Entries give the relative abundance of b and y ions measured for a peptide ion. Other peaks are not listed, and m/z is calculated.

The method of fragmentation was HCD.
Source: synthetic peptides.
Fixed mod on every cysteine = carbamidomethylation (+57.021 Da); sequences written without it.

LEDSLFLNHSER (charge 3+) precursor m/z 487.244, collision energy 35
175.1190 [9999] (y1);
243.1339 [4772] (b2);
321.6513 [889] (y5(2+));
378.1934 [1477] (y6(2+));
391.1936 [2771] (y3);
451.7276 [6596] (y7(2+));
508.2696 [3864] (y8(2+));
528.2525 [4502] (y4);
535.2693 [1288] (b9(2+));
551.7856 [2937] (y9(2+));
609.2991 [5537] (y10(2+));
642.2954 [7426] (y5);
643.3066 [2306] (b11(2+));
673.8204 [1609] (y11(2+));
755.3795 [8451] (y6);
902.4479 [6991] (y7)

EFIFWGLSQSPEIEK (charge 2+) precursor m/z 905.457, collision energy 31
147.1128 [780] (y1);
276.1554 [1050] (y2);
277.1183 [9999] (b2);
389.2395 [904] (y3);
390.2024 [5414] (b3);
537.2708 [1279] (b4);
615.3348 [5800] (y5);
637.3248 [458] (y11(2+));
702.3668 [3352] (y6);
723.3501 [880] (b5);
780.3715 [834] (b6);
830.4254 [1051] (y7);
917.4575 [4279] (y8);
1030.5415 [1888] (y9);
1087.5630 [9530] (y10);
1273.6423 [4809] (y11);
1420.7107 [2834] (y12);
1534.7577 [362] (b13)

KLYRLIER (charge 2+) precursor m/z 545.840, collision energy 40
175.1190 [9999] (y1);
242.1863 [459] (b2);
304.1616 [690] (y2);
337.7210 [90] (b5(2+));
343.7190 [263] (y5(2+));
405.2496 [200] (b3);
417.2456 [1299] (y3);
425.2507 [795] (y6(2+));
458.7844 [113] (b7(2+));
481.7927 [820] (y7(2+));
530.3297 [2024] (y4);
561.3508 [839] (b4);
674.4348 [496] (b5);
686.4308 [88] (y5);
787.5189 [448] (b6);
849.4941 [99] (y6);
916.5615 [1545] (b7)

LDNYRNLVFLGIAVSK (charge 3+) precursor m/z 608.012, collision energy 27
147.1128 [423] (y1);
229.1183 [756] (b2);
234.1448 [1020] (y2);
333.2133 [624] (y3);
343.1612 [107] (b3);
344.2236 [645] (y7(2+));
388.6879 [443] (b6(2+));
404.2504 [945] (y4);
417.7578 [711] (y8(2+));
445.2299 [2425] (b7(2+));
494.7642 [1484] (b8(2+));
517.3344 [674] (y5);
568.2984 [1188] (b9(2+));
574.3559 [8349] (y6);
624.8404 [112] (b10(2+));
653.3511 [316] (b11(2+));
658.9061 [394] (y12(2+));
662.3256 [168] (b5);
687.4399 [3884] (y7);
709.8932 [113] (b12(2+));
740.4377 [476] (y13(2+));
776.3686 [1592] (b6);
797.4592 [2448] (y14(2+));
834.5084 [9999] (y8);
854.9727 [1673] (y15(2+));
889.4526 [4260] (b7);
933.5768 [1037] (y9);
988.5211 [4387] (b8);
1135.5895 [2355] (b9);
1305.6949 [138] (b11)

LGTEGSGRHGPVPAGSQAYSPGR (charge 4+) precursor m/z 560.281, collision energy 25
165.1002 [564] (y3(2+));
175.1190 [180] (y1);
208.6162 [539] (y4(2+));
290.1479 [1274] (y5(2+));
325.6665 [258] (y6(2+));
329.1932 [3686] (y3);
389.6957 [483] (y7(2+));
416.2252 [6596] (y4);
433.2118 [320] (y8(2+));
458.5689 [394] (b15(3+));
487.5795 [1554] (b16(3+));
530.2657 [1150] (b17(3+));
545.7675 [3181] (y11(2+));
553.9448 [1560] (b18(3+));
574.7940 [1369] (b12(2+));
579.2885 [9999] (y5);
637.3099 [612] (b20(3+));
650.3256 [6474] (y6);
658.8389 [1061] (b14(2+));
687.3497 [3366] (b15(2+));
730.8657 [3227] (b16(2+));
778.3842 [818] (y7);
794.8950 [5595] (b17(2+));
830.4135 [6318] (b18(2+));
911.9452 [461] (b19(2+));
922.4377 [521] (y9);
955.4612 [331] (b20(2+));
993.4749 [324] (y10)

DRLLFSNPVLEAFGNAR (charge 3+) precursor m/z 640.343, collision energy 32
175.1190 [411] (y1);
246.1561 [282] (y2);
282.6481 [163] (y5(2+));
323.1896 [105] (b5(2+));
360.1990 [225] (y3);
417.2205 [2268] (y4);
423.7271 [904] (b7(2+));
472.2534 [1249] (b8(2+));
498.3035 [806] (b4);
521.7877 [473] (b9(2+));
537.2905 [284] (y10(2+));
564.2889 [2971] (y5);
578.3297 [231] (b10(2+));
635.3260 [3559] (y6);
642.8510 [218] (b11(2+));
645.3719 [758] (b5);
732.4039 [647] (b6);
764.3686 [4660] (y7);
846.4468 [9999] (b7);
877.4526 [7929] (y8);
976.5211 [442] (y9);
1042.5680 [1766] (b9);
1073.5739 [274] (y10);
1155.6521 [316] (b10);
1284.6947 [121] (b11);
1355.7318 [164] (b12)

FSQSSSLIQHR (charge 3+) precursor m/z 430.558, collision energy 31
175.1190 [7309] (y1);
235.1077 [2131] (b2);
277.1639 [693] (y4(2+));
312.1779 [4765] (y2);
377.2219 [1722] (y6(2+));
420.7379 [1811] (y7(2+));
440.2365 [9999] (y3);
450.1983 [887] (b4);
464.2540 [3396] (y8(2+));
528.2833 [944] (y9(2+));
537.2303 [610] (b5);
553.3205 [8617] (y4);
571.7993 [5234] (y10(2+));
666.4045 [2961] (y5);
753.4366 [3632] (y6);
840.4686 [3181] (y7);
927.5007 [6157] (y8)

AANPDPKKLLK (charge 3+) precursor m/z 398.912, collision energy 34
143.0815 [4938] (b2);
147.1128 [6298] (y1);
187.1441 [169] (y3(2+));
257.1244 [1525] (b3);
260.1969 [2656] (y2);
363.7654 [9999] (y6(2+));
373.2809 [2114] (y3);
421.2789 [651] (y7(2+));
469.8053 [5219] (y8(2+));
501.3759 [3215] (y4);
526.8268 [1077] (y9(2+));
629.4709 [2715] (y5);
726.5236 [9320] (y6);
841.5505 [1260] (y7);
938.6033 [1315] (y8)

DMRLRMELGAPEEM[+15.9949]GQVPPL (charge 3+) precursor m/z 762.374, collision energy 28
132.1019 [235] (y1);
229.1547 [2142] (y2);
326.2074 [9999] (y3);
425.2758 [165] (y4);
587.2970 [399] (b10(2+));
700.3447 [381] (b12(2+));
757.3913 [156] (y7);
764.8660 [405] (b13(2+));
838.3837 [179] (b14(2+));
866.8944 [195] (b15(2+));
930.9237 [1886] (b16(2+));
932.4441 [206] (b7);
980.4579 [4309] (b17(2+))

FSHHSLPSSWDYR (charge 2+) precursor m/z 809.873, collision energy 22
338.1823 [9062] (y2);
372.1666 [3076] (b3);
509.2256 [3654] (b4);
596.2576 [1324] (b5);
624.2938 [2697] (y10(2+));
692.8233 [7372] (y11(2+));
709.3416 [6171] (b6);
910.4053 [9999] (y7);
1023.4894 [2876] (y8);
1110.5215 [6259] (y9);
1247.5803 [2844] (y10);
1281.5647 [4338] (b11)

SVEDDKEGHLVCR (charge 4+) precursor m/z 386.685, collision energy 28
175.1190 [2484] (y1);
187.1077 [3374] (b2);
274.1547 [784] (y4(2+));
316.1503 [368] (b3);
333.5115 [1637] (y8(3+));
335.1496 [3967] (y2);
342.6841 [1620] (y5(2+));
371.1949 [2263] (y6(2+));
371.8538 [6171] (y9(3+));
410.1961 [1841] (y10(3+));
431.1772 [178] (b4);
434.2180 [9999] (y3);
435.7162 [2634] (y7(2+));
453.2104 [5205] (y11(3+));
486.2332 [2046] (y12(3+));
499.7636 [2868] (y8(2+));
547.3021 [8598] (y4);
557.2771 [3571] (y9(2+));
614.7906 [5375] (y10(2+));
679.3119 [2944] (y11(2+));
684.3610 [619] (y5);
741.3824 [1675] (y6);
870.4250 [823] (y7)

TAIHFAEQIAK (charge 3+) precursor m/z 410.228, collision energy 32
147.1128 [4445] (y1);
173.0921 [2001] (b2);
218.1499 [4096] (y2);
331.2340 [1443] (y3);
423.2350 [1239] (b4);
459.2926 [726] (y4);
472.2534 [9999] (y8(2+));
528.7955 [1041] (y9(2+));
564.3140 [1219] (y10(2+));
570.3035 [816] (b5);
588.3351 [1313] (y5);
641.3406 [797] (b6);
659.3723 [4052] (y6);
770.3832 [753] (b7);
806.4407 [7363] (y7);
898.4418 [806] (b8);
943.4996 [1238] (y8)